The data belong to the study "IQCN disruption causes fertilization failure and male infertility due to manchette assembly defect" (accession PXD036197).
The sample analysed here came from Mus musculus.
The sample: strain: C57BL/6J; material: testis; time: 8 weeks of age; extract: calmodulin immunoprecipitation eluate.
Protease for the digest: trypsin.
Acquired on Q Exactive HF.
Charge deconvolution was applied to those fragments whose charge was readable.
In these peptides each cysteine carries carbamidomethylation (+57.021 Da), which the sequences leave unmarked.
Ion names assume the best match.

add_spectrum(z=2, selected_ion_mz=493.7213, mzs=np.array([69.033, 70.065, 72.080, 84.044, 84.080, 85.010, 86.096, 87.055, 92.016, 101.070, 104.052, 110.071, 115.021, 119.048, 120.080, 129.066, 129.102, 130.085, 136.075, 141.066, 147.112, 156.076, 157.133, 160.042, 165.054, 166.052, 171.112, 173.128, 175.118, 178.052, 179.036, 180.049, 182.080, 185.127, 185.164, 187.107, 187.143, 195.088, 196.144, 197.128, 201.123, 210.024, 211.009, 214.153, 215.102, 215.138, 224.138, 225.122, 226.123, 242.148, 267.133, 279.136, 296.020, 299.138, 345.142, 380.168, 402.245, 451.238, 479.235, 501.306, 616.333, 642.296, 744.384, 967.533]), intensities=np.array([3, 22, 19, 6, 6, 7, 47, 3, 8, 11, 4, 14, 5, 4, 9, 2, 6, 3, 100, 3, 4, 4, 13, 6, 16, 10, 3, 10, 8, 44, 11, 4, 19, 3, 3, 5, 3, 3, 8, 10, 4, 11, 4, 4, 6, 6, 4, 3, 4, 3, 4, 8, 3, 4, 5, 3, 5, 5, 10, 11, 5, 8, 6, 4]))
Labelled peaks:
182.080 y1
345.142 y2
195.088 b2
380.168 b4
479.235 b5
642.296 b6
451.238 a5
72.080 V immonium
84.044 Q-17 immonium
101.070 Q immonium
110.071 H immonium
136.075 Y immonium
Hits:
#1 HGQGVYYY (75%)
Observed mass: 985.428 Da